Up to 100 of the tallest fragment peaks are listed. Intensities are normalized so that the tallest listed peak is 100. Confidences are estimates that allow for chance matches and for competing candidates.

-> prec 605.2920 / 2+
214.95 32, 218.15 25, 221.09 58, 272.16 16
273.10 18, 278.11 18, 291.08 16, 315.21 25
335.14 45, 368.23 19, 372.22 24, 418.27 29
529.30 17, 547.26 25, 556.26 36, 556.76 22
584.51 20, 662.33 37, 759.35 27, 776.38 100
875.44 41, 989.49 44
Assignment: GYNVNDEK[Lactyl]AK, probability 75%
Matched peaks: 218.15 y2; 418.27 y3; 662.33 y5; 776.38 y6; 875.44 y7; 989.49 y8; 221.09 b2; 335.14 b3; 529.30 y4-H2O; 759.35 y6-NH3; 272.16 internal K[Lactyl]A; 278.11 internal YN

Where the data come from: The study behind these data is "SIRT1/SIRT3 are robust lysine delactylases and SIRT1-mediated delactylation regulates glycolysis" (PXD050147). Species: Homo sapiens. Sample conditions: strain: HepG2; material: cells; health: hepatoblastoma; genotype: SIRT1 knockout; extract: lysine lactylation peptide enrichment (pan anti-Kla). Enzyme used for proteolysis: trypsin. Fragmentation was carried out by HCD, with Q Exactive HF as the instrument.